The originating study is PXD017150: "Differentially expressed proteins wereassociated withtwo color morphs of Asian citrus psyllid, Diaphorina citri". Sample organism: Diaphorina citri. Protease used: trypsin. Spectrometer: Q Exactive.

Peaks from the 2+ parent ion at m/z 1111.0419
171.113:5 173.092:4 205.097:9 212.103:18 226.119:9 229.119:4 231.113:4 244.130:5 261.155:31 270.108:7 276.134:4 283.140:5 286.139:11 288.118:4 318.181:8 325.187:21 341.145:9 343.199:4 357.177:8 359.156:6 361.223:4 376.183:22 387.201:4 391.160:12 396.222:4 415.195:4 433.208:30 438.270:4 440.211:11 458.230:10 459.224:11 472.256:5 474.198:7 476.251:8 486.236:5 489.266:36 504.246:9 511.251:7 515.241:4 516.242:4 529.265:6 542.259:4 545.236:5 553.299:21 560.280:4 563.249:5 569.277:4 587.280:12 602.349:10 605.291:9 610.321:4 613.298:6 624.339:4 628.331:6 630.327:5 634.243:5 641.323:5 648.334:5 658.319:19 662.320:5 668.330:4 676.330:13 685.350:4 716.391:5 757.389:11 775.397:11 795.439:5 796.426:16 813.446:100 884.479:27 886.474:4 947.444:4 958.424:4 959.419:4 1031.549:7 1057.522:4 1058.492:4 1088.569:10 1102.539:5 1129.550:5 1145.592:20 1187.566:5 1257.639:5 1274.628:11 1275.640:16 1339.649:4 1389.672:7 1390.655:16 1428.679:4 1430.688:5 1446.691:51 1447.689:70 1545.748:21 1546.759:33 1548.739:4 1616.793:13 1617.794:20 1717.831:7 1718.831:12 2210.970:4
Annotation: 813.446 [y(7)]; 1447.689 [y(14) iso1]; 1446.691 [y(14)]; 489.266 [y(4)]; 1546.759 [y(15) iso1]; 261.155 [y(2)]; 433.208 [b(4)]; 884.479 [y(8)]; 376.183 [y(3)]; 325.187 [internal PNI]; 1545.748 [y(15)]; 553.299 [internal PNILD]; 1617.794 [y(16) iso1]; 1145.592 [y(11)]; 658.319 [b(7)-H2O]; 212.103 [internal PN]; 1275.640 [y(12) iso1]; 796.426 [y(7)-NH3]; 1616.793 [y(16)]; 676.330 [b(7)]; 587.280 [b(6)-H2O]; 1718.831 [y(17) iso1]; 391.160 [internal EGGF]; 775.397 [b(8)]; 1274.628 [y(12)]; 757.389 [b(8)-H2O]; 286.139 [internal GLD]; 602.349 [y(5)]; 1088.569 [y(10)]; 205.097 [b(2)]; 605.291 [b(6)]; 504.246 [b(5)]; 318.181 [b(3)]; 476.251 [a(5)]; 357.177 [internal GLDA]; 1031.549 [y(9)]; 1389.672 [y(13)]; 270.108 [internal DAT-H2O]; 1717.831 [y(17)]; 359.156 [y(3)-NH3]; 244.130 [y(2)-NH3]; 648.334 [a(7)]; 716.391 [y(6)]; 486.236 [b(5)-H2O]; 283.140 [internal APN]; 795.439 [y(7)-H2O]; 171.113 [internal GL]; 1102.539 [prec-NH3++]; 288.118 [internal DAT]; 396.222 [internal APNI]; 276.134 [internal GFA]; 1428.679 [y(14)-H2O]; 1058.492 [b(11)-H2O]; 947.444 [b(10)]; 173.092 [internal AT]; 438.270 [internal PNIL]; 229.119 [internal LD]; 343.199 [internal ATAV]; 415.195 [b(4)-H2O]
ID: FGLDATAVGDEGGFAPNILDNK (prob. 99%)
Modifications: none | Chemical formula: C98H149N25O34 | Monoisotopic mass: 2220.0699 Da | Precursor mass error: -0.3 ppm | Share of listed intensity explained: 79% | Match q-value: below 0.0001 | Neutral mass: 2220.069 Da